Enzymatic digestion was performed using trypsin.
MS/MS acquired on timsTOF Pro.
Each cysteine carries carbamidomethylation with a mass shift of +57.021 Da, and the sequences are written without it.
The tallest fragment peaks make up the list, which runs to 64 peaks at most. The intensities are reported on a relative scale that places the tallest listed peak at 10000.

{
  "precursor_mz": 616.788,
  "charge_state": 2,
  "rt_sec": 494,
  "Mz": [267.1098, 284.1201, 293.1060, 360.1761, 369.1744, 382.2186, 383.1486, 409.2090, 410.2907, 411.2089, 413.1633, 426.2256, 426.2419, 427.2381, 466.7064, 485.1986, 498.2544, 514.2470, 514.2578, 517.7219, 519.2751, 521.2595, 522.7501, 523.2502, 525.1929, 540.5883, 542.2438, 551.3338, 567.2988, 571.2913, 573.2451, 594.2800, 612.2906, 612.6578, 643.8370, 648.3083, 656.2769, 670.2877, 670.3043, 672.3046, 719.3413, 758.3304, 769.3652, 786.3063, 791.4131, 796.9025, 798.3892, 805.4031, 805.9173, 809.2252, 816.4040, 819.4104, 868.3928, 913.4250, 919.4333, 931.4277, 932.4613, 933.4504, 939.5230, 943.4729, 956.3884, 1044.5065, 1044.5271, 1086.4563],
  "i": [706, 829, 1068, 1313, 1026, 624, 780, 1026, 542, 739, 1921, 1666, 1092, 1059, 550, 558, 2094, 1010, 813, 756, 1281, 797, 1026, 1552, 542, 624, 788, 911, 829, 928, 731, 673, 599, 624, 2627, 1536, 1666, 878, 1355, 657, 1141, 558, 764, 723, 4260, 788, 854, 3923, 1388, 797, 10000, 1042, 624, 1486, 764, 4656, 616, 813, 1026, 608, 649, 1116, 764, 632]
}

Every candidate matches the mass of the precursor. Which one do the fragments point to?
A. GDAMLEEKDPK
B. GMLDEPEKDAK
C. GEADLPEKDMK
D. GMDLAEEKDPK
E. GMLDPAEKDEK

Pick E, GMLDPAEKDEK.

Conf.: high
Assignments:
519.2751  y4
648.3083  y5
719.3413  y6
360.1761  y6++
816.4040  y7
931.4277  y8
1044.5271  y9
522.7501  y9++
1086.4563  b10
798.3892  y7-H2O
913.4250  y8-H2O
514.2470  y9-NH3++
284.1201  int DPA
413.1633  int DPAE